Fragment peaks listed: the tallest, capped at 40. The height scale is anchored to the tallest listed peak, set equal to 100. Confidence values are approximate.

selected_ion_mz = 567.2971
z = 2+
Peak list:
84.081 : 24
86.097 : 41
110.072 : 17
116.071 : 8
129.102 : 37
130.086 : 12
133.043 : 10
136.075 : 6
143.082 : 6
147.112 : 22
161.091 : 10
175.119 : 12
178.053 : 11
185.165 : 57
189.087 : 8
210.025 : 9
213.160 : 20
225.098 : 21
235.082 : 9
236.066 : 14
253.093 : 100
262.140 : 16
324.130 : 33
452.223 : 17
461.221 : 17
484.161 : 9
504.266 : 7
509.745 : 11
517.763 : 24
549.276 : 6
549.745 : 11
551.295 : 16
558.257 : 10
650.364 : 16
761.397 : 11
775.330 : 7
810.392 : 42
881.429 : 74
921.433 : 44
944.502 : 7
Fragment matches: 147.112: y1 | 262.140: y2 | 504.266: y4 | 761.397: y6 | 921.433: y7 | 461.221: y7++ | 517.763: y8++ | 213.160: b2 | 129.102: y1-H2O | 130.086: y1-NH3 | 185.165: a2 | 84.081: imm(K-NH3) | 86.097: imm(L/I) | 133.043: imm(C(cam))
Top hit: VLC[Carbamidomethyl]EKLEDK
Confidence: 99%
Chemical formula: C48H84N12O17S; Calculated monoisotopic mass: 1132.5798 Da; Matched intensity: 41%; Bonds covered: 6 of 8

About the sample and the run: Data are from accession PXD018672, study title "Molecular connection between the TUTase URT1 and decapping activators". The material is from Arabidopsis thaliana. Digestion was done with trypsin.